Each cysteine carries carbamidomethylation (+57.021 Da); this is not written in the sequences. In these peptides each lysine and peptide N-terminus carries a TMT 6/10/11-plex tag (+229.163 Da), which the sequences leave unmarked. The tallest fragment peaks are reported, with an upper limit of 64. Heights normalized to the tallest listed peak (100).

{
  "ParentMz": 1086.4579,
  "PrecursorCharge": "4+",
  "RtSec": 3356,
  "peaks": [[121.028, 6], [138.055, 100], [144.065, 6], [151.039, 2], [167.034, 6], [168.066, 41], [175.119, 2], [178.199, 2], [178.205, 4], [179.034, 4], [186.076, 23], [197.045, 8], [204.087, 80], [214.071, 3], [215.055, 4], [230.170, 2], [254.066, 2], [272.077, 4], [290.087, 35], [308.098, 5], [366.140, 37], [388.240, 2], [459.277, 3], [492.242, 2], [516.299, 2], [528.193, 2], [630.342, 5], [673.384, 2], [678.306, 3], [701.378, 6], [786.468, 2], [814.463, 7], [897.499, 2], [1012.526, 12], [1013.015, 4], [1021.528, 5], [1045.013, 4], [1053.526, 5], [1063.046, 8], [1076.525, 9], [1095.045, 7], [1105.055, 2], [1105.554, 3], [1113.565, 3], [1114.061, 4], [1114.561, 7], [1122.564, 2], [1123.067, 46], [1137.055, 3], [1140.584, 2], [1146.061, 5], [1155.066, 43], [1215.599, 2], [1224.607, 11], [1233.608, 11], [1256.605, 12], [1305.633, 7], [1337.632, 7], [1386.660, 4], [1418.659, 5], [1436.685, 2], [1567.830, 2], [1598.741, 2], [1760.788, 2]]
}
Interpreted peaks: 138.06 -> HexNAc fragment oxonium, 144.07 -> HexNAc fragment oxonium, 168.07 -> HexNAc-2H2O oxonium, 175.12 -> y1, 186.08 -> HexNAc-H2O oxonium, 204.09 -> HexNAc oxonium, 230.17 -> tag ion, 290.09 -> NeuGc-H2O oxonium, 308.10 -> NeuGc oxonium, 366.14 -> HexHexNAc oxonium, 388.24 -> b2, 459.28 -> b3, 516.30 -> b4, 528.19 -> Hex2HexNAc oxonium, 630.34 -> b5, 673.38 -> a6, 701.38 -> b6, 786.47 -> a7, 814.46 -> b7, 897.50 -> b8-CH4SO, 1012.53 -> y10-H2O, 1053.53 -> Y0++, 1076.53 -> b9, 1140.58 -> b11-CH4SO, 1155.07 -> Y1++, 1256.61 -> Y2++, 1337.63 -> Y3++, 1418.66 -> Y4++, 1567.83 -> b15-CH4SO
Call: GTAGNALM[+15.9949]DGASQLVGEN[+2236.7623]R
Certainty: high
Formula: C166[13C]4H281N32[15N]O95S
Monoisotopic mass: 4341.7997 Da
Share of listed intensity explained: 70%
Bonds covered: 8 of 18
From protein: Fibrinogen beta chain (Fgb, Q8K0E8)
Protein positions: 367-385
Organism: Mus musculus
Measured neutral mass: 4341.802 Da
Residues the ladder does not order: G1-T2, M8-D9, G10-N18

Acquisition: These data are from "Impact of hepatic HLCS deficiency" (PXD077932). Sample: Mus musculus. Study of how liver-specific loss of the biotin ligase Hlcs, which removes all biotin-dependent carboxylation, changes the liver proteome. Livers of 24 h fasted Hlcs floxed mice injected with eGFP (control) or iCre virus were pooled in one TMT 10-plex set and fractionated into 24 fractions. Experimental condition: run type: fraction series; material: liver; genotype: Hlcs floxed; time: 24 h fasted; tmt mix: eGFP-injected control and iCre-injected Hlcs liver knockout; fraction: 22. The proteins had been digested by trypsin. Instrument and fragmentation method: Orbitrap Fusion Lumos, HCD.